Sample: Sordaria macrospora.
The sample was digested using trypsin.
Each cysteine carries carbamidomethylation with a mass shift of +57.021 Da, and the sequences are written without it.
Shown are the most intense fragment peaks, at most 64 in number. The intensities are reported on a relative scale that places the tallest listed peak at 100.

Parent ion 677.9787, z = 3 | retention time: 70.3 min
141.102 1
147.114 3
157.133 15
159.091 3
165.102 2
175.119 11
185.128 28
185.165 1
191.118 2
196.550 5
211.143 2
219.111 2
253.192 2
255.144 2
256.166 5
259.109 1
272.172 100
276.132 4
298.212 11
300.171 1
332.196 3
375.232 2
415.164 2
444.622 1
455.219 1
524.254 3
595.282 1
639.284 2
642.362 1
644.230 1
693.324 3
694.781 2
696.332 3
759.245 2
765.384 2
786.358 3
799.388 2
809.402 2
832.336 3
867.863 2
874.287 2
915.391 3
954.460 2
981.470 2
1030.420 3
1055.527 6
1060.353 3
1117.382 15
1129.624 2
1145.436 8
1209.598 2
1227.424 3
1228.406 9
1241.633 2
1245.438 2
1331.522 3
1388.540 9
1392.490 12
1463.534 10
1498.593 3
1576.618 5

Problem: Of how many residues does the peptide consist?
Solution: Length: 17 residues.

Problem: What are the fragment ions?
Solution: 175.119 = y1 +R | 272.172 = y2 +P | 524.254 = y4 +HD | 639.284 = y5 +D | 786.358 = y6 +F | 915.391 = y7 +E | 1030.420 = y8 +D | 1145.436 = y9 +D | 1331.522 = y10 +W | 1388.540 = y11 +G | 694.781 = y11^2 | 832.336 = y13^2 +FQ | 867.863 = y14^2 +A | 185.128 = b2 +IA | 298.212 = b3 +L | 255.144 = y2-NH3 | 1498.593 = y12-H2O | 157.133 = a2 | 191.118 = int AF-CO | 219.111 = int AF | 256.166 = int ALA | 276.132 = int FQ | 332.196 = int LAF | 159.091 = imm W

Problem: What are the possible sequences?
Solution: IALAFQGWDDEFDHDPR (near certain)